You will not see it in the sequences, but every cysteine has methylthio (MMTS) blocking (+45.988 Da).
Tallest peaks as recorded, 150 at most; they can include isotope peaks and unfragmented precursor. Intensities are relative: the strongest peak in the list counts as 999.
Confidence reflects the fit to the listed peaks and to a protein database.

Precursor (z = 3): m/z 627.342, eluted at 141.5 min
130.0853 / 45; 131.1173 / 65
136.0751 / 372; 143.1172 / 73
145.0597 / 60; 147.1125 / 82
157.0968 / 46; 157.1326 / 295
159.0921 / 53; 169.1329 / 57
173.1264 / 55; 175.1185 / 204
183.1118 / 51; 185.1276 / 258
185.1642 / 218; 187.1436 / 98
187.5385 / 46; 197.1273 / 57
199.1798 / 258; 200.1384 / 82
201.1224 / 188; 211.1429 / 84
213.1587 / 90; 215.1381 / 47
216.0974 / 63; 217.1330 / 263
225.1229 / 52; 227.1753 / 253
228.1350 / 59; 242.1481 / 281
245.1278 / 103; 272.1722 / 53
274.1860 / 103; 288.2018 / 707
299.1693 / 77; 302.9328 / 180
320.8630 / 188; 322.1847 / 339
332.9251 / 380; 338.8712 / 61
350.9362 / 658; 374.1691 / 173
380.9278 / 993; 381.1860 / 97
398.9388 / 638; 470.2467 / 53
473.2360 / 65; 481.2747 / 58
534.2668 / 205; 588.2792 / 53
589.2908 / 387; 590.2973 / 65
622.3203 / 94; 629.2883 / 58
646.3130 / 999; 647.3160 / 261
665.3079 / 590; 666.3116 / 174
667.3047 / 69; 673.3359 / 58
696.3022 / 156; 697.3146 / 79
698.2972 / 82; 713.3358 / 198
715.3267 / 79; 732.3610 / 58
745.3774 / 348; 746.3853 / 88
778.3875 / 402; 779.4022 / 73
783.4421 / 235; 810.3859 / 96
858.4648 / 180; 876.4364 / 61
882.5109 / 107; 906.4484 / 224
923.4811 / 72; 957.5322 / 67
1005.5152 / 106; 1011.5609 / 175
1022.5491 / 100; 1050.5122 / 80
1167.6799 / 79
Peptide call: AINNNWPLVLVGPSNSGK (confidence 90%)
Modified residues: none | Molecular formula: C84H134N24O25 | Source protein: Midasin (MDN1, Q12019) | Taxon: Saccharomyces cerevisiae | Residues whose order the peaks leave open: A1-I2, N4-W6, P13-G17
Fragment matches:
| m/z | ion |
|---|---|
| 130.09 | y1-NH3 |
| 147.11 | y1 |
| 157.13 | a2 |
| 159.09 | immonium W |
| 185.13 | b2 |
| 299.17 | b3 |
| 589.29 | y6 |
| 590.30 | y6 isotope |
| 629.29 | y7-NH3 |
| 646.31 | y7 |
| 647.32 | y7 isotope |
| 696.30 | b6-NH3 |
| 713.34 | b6 |
| 745.38 | y8 |
| 746.39 | y8 isotope |
| 810.39 | b7 |
| 858.46 | y9 |
| 906.45 | b8-NH3 |
| 957.53 | y10 |
| 1005.52 | b9-NH3 |
| 1022.55 | b9 |
| 1167.68 | y12 |

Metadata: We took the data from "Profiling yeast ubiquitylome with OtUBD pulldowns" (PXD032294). The sample analysed here came from Saccharomyces cerevisiae. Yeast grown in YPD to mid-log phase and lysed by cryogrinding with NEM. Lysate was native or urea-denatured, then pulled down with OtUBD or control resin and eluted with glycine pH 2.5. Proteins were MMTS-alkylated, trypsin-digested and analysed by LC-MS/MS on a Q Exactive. Experimental condition: material: whole cell lysate, affinity pulldown eluate; medium: YPD; time: mid-exponential phase. The protease used was trypsin. Instrument = Q Exactive.